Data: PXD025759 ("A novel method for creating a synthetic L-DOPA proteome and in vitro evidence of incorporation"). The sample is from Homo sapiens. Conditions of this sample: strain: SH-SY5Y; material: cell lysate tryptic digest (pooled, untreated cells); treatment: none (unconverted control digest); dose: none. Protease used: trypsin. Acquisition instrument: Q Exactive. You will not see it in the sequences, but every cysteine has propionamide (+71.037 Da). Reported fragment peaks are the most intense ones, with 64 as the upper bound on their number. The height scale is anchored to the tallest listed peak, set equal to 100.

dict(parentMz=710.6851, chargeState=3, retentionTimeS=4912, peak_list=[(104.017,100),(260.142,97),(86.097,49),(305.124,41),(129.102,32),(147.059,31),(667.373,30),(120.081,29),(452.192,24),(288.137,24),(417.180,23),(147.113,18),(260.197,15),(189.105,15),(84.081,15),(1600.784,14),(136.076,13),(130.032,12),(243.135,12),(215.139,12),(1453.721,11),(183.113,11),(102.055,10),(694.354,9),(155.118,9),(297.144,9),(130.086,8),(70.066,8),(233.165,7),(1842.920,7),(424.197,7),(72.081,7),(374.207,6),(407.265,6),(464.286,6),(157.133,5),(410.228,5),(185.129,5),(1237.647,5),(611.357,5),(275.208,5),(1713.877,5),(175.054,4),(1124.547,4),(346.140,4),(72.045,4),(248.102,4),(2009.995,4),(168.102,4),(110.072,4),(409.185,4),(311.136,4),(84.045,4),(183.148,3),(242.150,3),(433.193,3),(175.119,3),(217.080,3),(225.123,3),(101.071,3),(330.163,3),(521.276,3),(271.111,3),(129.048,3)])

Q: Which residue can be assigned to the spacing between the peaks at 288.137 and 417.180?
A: Gap 129.043: glutamate (E), residue mass 129.043.

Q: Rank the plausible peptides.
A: {"CLELFSELAEDKENYKK": "99%"}

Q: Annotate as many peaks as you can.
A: Imm-E-H2O 84.045, Imm-K-NH3 84.081, Imm-L/I 86.097, Imm-E 102.055, Imm-F 120.081, y1-H2O 129.102, y1-NH3 130.086, Imm-Y 136.076, a1 147.059, y1 147.113, internal LA-CO 157.133, internal LA 185.129, internal LE-CO 215.139, internal SE 217.080, internal LE-H2O 225.123, internal LE 243.135, a2 260.142, y2 275.208, b2 288.137, internal SEL 330.163, b3 417.180, y9 1124.547, y10 1237.647, y12 1453.721, y13 1600.784, y14 1713.877, y15 1842.920

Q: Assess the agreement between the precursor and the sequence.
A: Calculated m/z: 710.6856; error: -0.8 ppm.

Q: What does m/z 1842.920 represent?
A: What appears at m/z 1842.920 is y15, namely the last 15 residues (ELFSELAEDKENYKK), charge 1+.

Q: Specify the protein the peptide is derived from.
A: Heat shock protein HSP 90-beta (HSP90AB1, P08238), residues 412 to 428.

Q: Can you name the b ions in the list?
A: b2 and b3.